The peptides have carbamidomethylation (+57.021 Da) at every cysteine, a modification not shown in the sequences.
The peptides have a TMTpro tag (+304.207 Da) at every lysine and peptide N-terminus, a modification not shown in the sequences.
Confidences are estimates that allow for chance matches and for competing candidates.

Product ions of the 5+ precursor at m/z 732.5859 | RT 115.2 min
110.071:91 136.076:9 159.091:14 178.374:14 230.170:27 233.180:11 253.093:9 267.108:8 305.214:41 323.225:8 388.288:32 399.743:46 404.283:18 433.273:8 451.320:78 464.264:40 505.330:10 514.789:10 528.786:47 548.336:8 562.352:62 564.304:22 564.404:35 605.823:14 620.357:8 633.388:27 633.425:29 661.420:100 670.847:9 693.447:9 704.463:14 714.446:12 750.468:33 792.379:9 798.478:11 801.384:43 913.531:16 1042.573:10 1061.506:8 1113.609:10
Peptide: VTGVHEEATEEDIHDKFAEYGEIK
Match probability: 0.99
Calculated mass: 3657.8984 Da | Bonds covered: 16 of 23 | Cleavage: one end was not made by the enzyme | Order not shown by the fragments: T9-D12, I13-F17
Fragment annotation: imm(H) at 110.07 | imm(Y) at 136.08 | int. HD at 253.09 | int. HE at 267.11 | intact tag at 305.21 | b5++ at 399.74 | b1 at 404.28 | y1 at 451.32 | b6++ at 464.26 | b2 at 505.33 | b7++ at 528.79 | int. DK at 548.34 | b3 at 562.35 | b8++ at 564.30 | y2 at 564.40 | b9-H2O++ at 605.82 | a4 at 633.43 | b4 at 661.42 | y3 at 693.45 | y4 at 750.47 | b12-H2O++ at 792.38 | b5 at 798.48 | b12++ at 801.38 | y5 at 913.53 | y6 at 1042.57 | y7 at 1113.61

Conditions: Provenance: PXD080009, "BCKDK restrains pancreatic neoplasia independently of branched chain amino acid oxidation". Organism of origin: Mus musculus. Conditions of this sample: material: pancreas tissue; extract: phosphopeptide enrichment (Fe-NTA). The peptides come from proteins digested with trypsin. Precursors were fragmented using HCD; instrument: Orbitrap Fusion Lumos.